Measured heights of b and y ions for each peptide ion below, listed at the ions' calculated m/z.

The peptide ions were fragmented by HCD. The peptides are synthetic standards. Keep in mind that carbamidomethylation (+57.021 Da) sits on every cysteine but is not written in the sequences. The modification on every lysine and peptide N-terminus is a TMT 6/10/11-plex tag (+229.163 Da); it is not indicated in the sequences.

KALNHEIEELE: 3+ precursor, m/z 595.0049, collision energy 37
148.060=19.0% (y1)
261.145=11.0% (y2)
294.218=1.0% (b1²⁺)
329.736=2.0% (b2²⁺)
386.278=6.0% (b3²⁺)
443.300=68.0% (b4²⁺)
511.829=77.0% (b5²⁺)
576.351=100.0% (b6²⁺)
587.428=2.0% (b1)
632.893=19.0% (b7²⁺)
658.465=2.0% (b2)
697.414=20.0% (b8²⁺)
761.935=9.0% (b9²⁺)
771.549=2.0% (b3)
885.592=8.0% (b4)

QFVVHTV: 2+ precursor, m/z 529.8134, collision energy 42
110.071=100.0% (immonium H)
118.086=2.0% (y1)
219.134=6.0% (y2)
356.193=3.0% (y3)
358.229=28.0% (b1)
420.750=2.0% (b5²⁺)
471.274=3.0% (b6²⁺)
505.297=56.0% (b2)
604.366=73.0% (b3)
703.434=39.0% (b4)

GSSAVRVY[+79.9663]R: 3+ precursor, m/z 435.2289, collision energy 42
175.119=55.0% (y1)
287.192=14.0% (b1)
337.163=7.0% (y4²⁺)
374.224=36.0% (b2)
386.697=7.0% (y5²⁺)
394.235=53.0% (b6²⁺)
418.149=34.0% (y2)
422.215=6.0% (y6²⁺)
443.769=7.0% (b7²⁺)
461.256=100.0% (b3)
465.731=10.0% (y7²⁺)
509.247=9.0% (y8²⁺)
517.217=61.0% (y3)
532.293=87.0% (b4)
631.361=8.0% (b5)
673.318=1.0% (y4)

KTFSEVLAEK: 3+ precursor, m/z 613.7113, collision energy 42
294.218=8.0% (b1²⁺)
344.742=10.0% (b2²⁺)
376.276=44.0% (y1)
418.276=12.0% (b3²⁺)
461.792=21.0% (b4²⁺)
505.318=26.0% (y2)
526.313=100.0% (b5²⁺)
575.847=36.0% (b6²⁺)
576.355=64.0% (y3)
587.428=8.0% (b1)
632.389=14.0% (b7²⁺)
667.908=6.0% (b8²⁺)
688.476=2.0% (b2)
689.440=31.0% (y4)
732.429=3.0% (b9²⁺)
788.508=9.0% (y5)
835.544=2.0% (b3)
917.551=3.0% (y6)
922.576=4.0% (b4)
1004.583=7.0% (y7)
1051.619=15.0% (b5)
1150.687=5.0% (b6)
1151.651=4.0% (y8)
1252.699=2.0% (y9)

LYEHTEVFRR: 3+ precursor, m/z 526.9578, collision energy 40
175.119=97.0% (y1)
239.648=2.0% (y3²⁺)
289.182=10.0% (y4²⁺)
331.220=2.0% (y2)
343.254=33.0% (b1)
353.703=2.0% (y5²⁺)
386.713=27.0% (b4²⁺)
404.227=7.0% (y6²⁺)
437.237=9.0% (b5²⁺)
472.757=14.0% (y7²⁺)
501.758=7.0% (b6²⁺)
506.318=46.0% (b2)
537.278=4.0% (y8²⁺)
551.293=6.0% (b7²⁺)
577.357=7.0% (y4)
618.810=5.0% (y9²⁺)
635.360=100.0% (b3)
702.877=9.0% (b9²⁺)
706.399=7.0% (y5)
772.419=11.0% (b4)
807.447=9.0% (y6)
873.467=3.0% (b5)
944.506=5.0% (y7)
1002.509=5.0% (b6)

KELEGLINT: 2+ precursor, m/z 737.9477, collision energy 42
120.066=2.0% (y1)
234.108=4.0% (y2)
479.802=40.0% (b4²⁺)
508.313=100.0% (b5²⁺)
564.855=34.0% (b6²⁺)
587.428=7.0% (b1)
621.397=5.0% (b7²⁺)
678.419=4.0% (b8²⁺)
716.471=11.0% (b2)
829.555=6.0% (b3)
958.597=11.0% (b4)
1015.619=25.0% (b5)
1128.703=9.0% (b6)

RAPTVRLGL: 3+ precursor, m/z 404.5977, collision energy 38
132.102=35.1% (y1)
189.123=29.7% (y2)
193.639=100.0% (b1²⁺)
229.158=9.5% (b2²⁺)
229.658=2.7% (y4²⁺)
277.684=4.1% (b3²⁺)
302.207=6.8% (y3)
328.208=43.2% (b4²⁺)
377.742=27.0% (b5²⁺)
378.242=17.6% (y7²⁺)
458.309=25.7% (y4)
557.377=56.7% (y5)
655.409=5.4% (b4)
658.425=62.2% (y6)
754.477=9.5% (b5)
755.477=45.9% (y7)
826.515=13.5% (y8)

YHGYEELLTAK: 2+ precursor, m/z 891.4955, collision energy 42
376.276=57.0% (y1)
393.234=100.0% (b1)
440.214=7.0% (b5²⁺)
447.313=39.0% (y2)
504.735=10.0% (b6²⁺)
530.292=41.0% (b2)
548.361=43.0% (y3)
561.277=1.0% (b7²⁺)
587.314=34.0% (b3)
661.445=26.0% (y4)
750.377=18.0% (b4)
774.529=12.0% (y5)
879.420=21.0% (b5)
903.571=6.0% (y6)
1008.462=31.0% (b6)
1032.614=5.0% (y7)
1121.547=12.0% (b7)
1195.677=2.0% (y8)
1234.631=6.0% (b8)
1252.699=5.0% (y9)
1389.758=3.0% (y10)

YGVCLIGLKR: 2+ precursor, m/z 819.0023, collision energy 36
175.119=100.0% (y1)
393.234=48.0% (b1)
450.255=37.0% (b2)
532.377=8.0% (y2)
549.323=28.0% (b3)
622.889=7.0% (y9²⁺)
645.461=7.0% (y3)
702.482=26.0% (y4)
709.354=30.0% (b4)
731.946=30.0% (b9²⁺)
815.566=17.0% (y5)
822.438=27.0% (b5)
928.651=15.0% (y6)
935.522=32.0% (b6)
992.544=11.0% (b7)
1088.681=44.0% (y7)
1105.628=9.0% (b8)
1187.750=12.0% (y8)
1244.771=75.0% (y9)
1462.886=33.0% (b9)

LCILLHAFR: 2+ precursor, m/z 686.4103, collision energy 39
175.119=60.0% (y1)
322.187=18.0% (y2)
343.254=38.0% (b1)
393.224=15.0% (y3)
435.271=4.0% (y7²⁺)
490.302=59.0% (b6²⁺)
503.285=41.0% (b2)
525.820=30.0% (b7²⁺)
530.283=17.0% (y4)
599.354=6.0% (b8²⁺)
616.369=41.0% (b3)
643.367=14.0% (y5)
729.453=78.0% (b4)
756.452=19.0% (y6)
842.537=100.0% (b5)
869.536=18.0% (y7)
979.596=14.0% (b6)
1029.566=49.0% (y8)
1050.633=11.0% (b7)

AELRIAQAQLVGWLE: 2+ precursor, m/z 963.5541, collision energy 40
148.060=12.0% (y1)
261.145=21.0% (y2)
301.207=7.0% (b1)
430.250=17.0% (b2)
506.311=6.0% (b7²⁺)
541.830=12.0% (b8²⁺)
543.334=9.0% (b3)
605.859=100.0% (b9²⁺)
662.401=51.0% (b10²⁺)
699.435=8.0% (b4)
711.935=17.0% (b11²⁺)
740.446=33.0% (b12²⁺)
883.556=4.0% (b6)
1082.652=8.0% (b8)
1210.711=15.0% (b9)
1479.885=3.0% (b12)

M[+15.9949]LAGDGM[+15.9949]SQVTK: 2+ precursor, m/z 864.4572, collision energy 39
376.276=100.0% (y1)
377.206=43.0% (b1)
477.323=84.0% (y2)
490.290=16.0% (b2)
561.327=13.0% (b3)
576.392=32.0% (y3)
618.348=3.0% (b4)
704.450=29.0% (y4)
733.375=12.0% (b5)
790.397=6.0% (b6)
791.482=41.0% (y5)
995.539=7.0% (y7)
1167.588=3.0% (y9)
1238.625=3.0% (y10)
1351.709=1.0% (y11)

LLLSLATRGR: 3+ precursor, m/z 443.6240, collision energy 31
175.119=17.0% (y1)
194.624=2.0% (y3²⁺)
232.140=22.0% (y2)
245.148=10.0% (y4²⁺)
280.667=12.0% (y5²⁺)
337.209=13.0% (y6²⁺)
343.254=39.0% (b1)
380.725=13.0% (y7²⁺)
388.242=4.0% (y3)
437.267=23.0% (y8²⁺)
456.338=100.0% (b2)
489.289=13.0% (y4)
493.809=42.0% (y9²⁺)
549.366=9.0% (b8²⁺)
560.326=17.0% (y5)
569.422=57.0% (b3)
577.877=15.0% (b9²⁺)
656.454=71.0% (b4)
673.410=4.0% (y6)
760.442=10.0% (y7)
769.539=12.0% (b5)
840.576=3.0% (b6)
873.526=3.0% (y8)